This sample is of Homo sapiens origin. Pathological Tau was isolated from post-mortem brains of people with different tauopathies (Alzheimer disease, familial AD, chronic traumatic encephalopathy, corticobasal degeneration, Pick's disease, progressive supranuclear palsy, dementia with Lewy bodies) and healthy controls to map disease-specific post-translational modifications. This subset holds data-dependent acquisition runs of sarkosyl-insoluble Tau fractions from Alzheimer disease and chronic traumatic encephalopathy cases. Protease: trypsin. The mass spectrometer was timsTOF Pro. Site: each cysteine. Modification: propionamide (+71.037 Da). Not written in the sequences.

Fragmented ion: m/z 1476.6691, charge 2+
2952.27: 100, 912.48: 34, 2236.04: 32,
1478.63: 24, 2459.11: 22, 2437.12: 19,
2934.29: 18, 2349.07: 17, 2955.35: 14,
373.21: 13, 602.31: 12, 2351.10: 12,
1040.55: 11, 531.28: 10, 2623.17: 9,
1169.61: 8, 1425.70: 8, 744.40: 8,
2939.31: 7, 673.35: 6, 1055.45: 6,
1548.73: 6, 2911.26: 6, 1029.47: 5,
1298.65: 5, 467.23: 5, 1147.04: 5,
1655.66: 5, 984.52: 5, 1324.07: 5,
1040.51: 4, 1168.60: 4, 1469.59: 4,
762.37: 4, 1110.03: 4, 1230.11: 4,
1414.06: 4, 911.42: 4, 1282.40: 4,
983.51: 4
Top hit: [Acetyl]-AESGESGGPPGSQDSAAGAEGAGAPAAAASAEPK
How sure: 90%
Formula: C119H186N36O52 | Theoretical neutral mass: 2951.3017 Da | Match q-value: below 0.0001 | Neutral mass: 2951.324 Da | Order not fixed by the main ion series: A1-S3, G4-E5, S6-G7, P9-A17, G18-A19, G21-A22, P25-A26, S30-A31, E32-K34
Explained peaks:
2952.27: 100 unassigned, 912.48: 34 y(10), 2236.04: 32 y(26),
1478.63: 24 unassigned, 2459.11: 22 unassigned, 2437.12: 19 y(29),
2934.29: 18 unassigned, 2349.07: 17 unassigned, 2955.35: 14 unassigned,
373.21: 13 y(3), 602.31: 12 y(6), 2351.10: 12 unassigned,
1040.55: 11 y(12), 531.28: 10 y(5), 2623.17: 9 y(31),
1169.61: 8 unassigned, 1425.70: 8 y(17), 744.40: 8 y(8),
2939.31: 7 unassigned, 673.35: 6 y(7), 1055.45: 6 unassigned,
1548.73: 6 unassigned, 2911.26: 6 unassigned, 1029.47: 5 unassigned,
1298.65: 5 unassigned, 467.23: 5 unassigned, 1147.04: 5 y(27)++,
1655.66: 5 b(19), 984.52: 5 unassigned, 1324.07: 5 unassigned,
1040.51: 4 unassigned, 1168.60: 4 y(14), 1469.59: 4 unassigned,
762.37: 4 unassigned, 1110.03: 4 y(26)-NH3++, 1230.11: 4 unassigned,
1414.06: 4 unassigned, 911.42: 4 unassigned, 1282.40: 4 unassigned,
983.51: 4 y(11)